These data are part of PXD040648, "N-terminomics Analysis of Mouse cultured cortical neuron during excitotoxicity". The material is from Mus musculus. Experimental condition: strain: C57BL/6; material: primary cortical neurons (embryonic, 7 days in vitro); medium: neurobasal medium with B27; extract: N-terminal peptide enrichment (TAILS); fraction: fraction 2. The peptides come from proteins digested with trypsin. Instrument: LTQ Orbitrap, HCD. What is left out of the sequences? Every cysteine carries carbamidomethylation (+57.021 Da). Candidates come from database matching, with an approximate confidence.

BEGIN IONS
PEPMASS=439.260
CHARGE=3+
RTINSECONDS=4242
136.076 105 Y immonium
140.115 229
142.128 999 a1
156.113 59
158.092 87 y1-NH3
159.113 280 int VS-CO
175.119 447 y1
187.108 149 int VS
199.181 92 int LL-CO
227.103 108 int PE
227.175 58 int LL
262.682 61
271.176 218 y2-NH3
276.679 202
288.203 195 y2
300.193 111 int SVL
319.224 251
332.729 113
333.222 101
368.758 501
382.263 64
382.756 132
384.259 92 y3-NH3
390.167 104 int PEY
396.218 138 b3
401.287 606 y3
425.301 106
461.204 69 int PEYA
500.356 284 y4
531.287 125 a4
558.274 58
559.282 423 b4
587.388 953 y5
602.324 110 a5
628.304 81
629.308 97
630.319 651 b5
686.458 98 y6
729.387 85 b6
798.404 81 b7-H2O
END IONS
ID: (+32.06)-HPEYAVSVLLR [fairly high]
Modifications: a deuterated dimethyl label on the N-terminus
Molecular formula: C61H94[2H]4N16O16
Matched intensity: 76%
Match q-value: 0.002
Protein: Albumin (ALB, P02769)
Location: 361-371
Taxon: Bos taurus
Order taken from the database: H1-E3